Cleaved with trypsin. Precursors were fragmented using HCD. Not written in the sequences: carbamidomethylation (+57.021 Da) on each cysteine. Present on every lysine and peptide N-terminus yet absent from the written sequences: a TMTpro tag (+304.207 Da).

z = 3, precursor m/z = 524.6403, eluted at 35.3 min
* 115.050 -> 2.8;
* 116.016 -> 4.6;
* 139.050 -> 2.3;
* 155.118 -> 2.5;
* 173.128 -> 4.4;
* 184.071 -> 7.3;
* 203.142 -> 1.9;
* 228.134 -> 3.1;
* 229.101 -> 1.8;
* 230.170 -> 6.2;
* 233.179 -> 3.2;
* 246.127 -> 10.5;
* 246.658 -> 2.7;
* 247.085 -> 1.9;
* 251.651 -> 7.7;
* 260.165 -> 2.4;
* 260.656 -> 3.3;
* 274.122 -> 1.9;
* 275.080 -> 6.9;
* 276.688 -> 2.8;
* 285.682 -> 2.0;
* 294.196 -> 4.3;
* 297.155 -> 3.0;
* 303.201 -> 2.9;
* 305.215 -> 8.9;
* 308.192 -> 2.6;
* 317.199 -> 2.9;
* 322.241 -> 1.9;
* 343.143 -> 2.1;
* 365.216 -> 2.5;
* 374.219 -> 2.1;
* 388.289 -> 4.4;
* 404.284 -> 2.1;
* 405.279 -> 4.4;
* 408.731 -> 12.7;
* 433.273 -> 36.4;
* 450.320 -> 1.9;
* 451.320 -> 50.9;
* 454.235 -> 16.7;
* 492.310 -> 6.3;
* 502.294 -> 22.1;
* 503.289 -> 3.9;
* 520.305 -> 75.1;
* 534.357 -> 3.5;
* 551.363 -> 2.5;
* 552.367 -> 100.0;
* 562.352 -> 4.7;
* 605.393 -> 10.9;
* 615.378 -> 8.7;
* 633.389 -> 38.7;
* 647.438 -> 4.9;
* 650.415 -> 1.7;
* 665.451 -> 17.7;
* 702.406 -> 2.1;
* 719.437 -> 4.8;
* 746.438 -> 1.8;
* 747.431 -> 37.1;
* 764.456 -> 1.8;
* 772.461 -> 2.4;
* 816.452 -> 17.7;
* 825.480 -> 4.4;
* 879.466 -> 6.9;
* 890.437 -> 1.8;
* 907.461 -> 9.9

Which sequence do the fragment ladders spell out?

Precursor record: m/z 524.6403 | charge 3+ | neutral mass 1570.899 Da.

y ions in order from the C-terminus, measured from water plus a proton (19.018):
y1 451.320: +432.302 = K(+304.21)
y2 552.367: +101.047 = T
y3 665.451: +113.084 = L/I
y4 825.480: +160.029 = C(+57.02)
Interval from the last y ion to the full peptide (MH+): 746.43 = an open gap

b series read N-terminus first; origin at a proton (1.007):
b1 433.273: +432.266 = Q with the terminal +304.21
b2 520.305: +87.032 = S
b3 633.389: +113.084 = L/I
b4 747.431: +114.042 = N
b5 907.461: +160.030 = C(+57.02)
Remaining mass between the last b ion and MH+ - H2O: 646.43 = an open gap

The match is QSLNCLTK (calculated mass 1570.900 Da). The ladders do not distinguish L from I.

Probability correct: 99%
Fragment assignments: 552.367 y(2) | 520.305 b(2) | 451.320 y(1) | 633.389 b(3) | 747.431 b(4) | 433.273 b(1) | 502.294 b(2)-H2O | 665.451 y(3) | 605.393 a(3) | 246.127 internal CL-CO | 907.461 b(5) | 305.215 tag ion | 615.378 b(3)-H2O | 879.466 a(5) | 275.080 internal NC | 492.310 a(2) | 647.438 y(3)-H2O | 719.437 a(4) | 825.480 y(4) | 405.279 a(1) | 534.357 y(2)-H2O | 228.134 internal LN | 276.688 y(2) 2+ | 247.085 internal NC-CO | 274.122 internal CL | 890.437 b(5)-NH3